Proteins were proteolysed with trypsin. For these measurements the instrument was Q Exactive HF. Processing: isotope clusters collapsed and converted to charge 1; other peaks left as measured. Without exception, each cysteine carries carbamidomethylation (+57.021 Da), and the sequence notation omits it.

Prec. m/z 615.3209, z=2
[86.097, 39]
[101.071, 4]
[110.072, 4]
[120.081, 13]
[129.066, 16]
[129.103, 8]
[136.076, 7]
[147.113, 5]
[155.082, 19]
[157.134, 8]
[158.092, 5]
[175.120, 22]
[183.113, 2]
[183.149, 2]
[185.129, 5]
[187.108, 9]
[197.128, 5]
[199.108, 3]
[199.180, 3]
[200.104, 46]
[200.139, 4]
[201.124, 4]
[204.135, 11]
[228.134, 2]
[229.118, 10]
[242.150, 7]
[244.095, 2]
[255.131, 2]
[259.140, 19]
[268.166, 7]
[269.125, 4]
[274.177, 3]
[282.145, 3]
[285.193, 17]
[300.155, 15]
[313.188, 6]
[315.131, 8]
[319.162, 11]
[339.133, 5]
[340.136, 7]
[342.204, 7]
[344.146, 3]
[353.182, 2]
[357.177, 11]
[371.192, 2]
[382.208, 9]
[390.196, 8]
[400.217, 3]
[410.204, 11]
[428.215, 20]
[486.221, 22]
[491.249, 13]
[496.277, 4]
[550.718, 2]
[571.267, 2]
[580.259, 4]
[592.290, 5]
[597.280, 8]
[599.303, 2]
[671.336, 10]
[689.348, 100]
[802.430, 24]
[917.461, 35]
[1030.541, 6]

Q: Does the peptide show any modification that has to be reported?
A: No, nothing to report.

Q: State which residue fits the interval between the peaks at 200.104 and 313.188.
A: Taking the difference yields 113.084, in agreement with leucine or isoleucine (L/I), residue mass 113.084.

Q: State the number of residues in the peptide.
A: A total of 13 residues.

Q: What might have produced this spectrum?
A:
  AGALDLPTTADGK (99%)

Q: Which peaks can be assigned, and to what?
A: {"147.113": "y1", "204.135": "y2", "319.162": "y3", "390.196": "y4", "491.249": "y5", "592.290": "y6", "689.348": "y7", "802.430": "y8", "917.461": "y9", "1030.541": "y10", "129.066": "b2", "200.104": "b3", "313.188": "b4", "428.215": "b5", "129.103": "y1-H2O", "187.108": "y2-NH3", "671.336": "y7-H2O", "410.204": "b5-H2O", "101.071": "a2", "285.193": "a4", "400.217": "a5", "157.134": "AL-CO internal", "185.129": "AL internal", "199.108": "PT internal", "201.124": "LD-CO internal", "229.118": "LD internal", "242.150": "GAL internal", "244.095": "ADG internal", "300.155": "ALD internal", "342.204": "LDL internal", "357.177": "GALD internal", "371.192": "PTTA internal", "486.221": "PTTAD internal", "86.097": "L/I immonium"}

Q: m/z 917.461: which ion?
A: m/z 917.461 corresponds to y9, i.e. the last 9 residues (DLPTTADGK), charge 1+.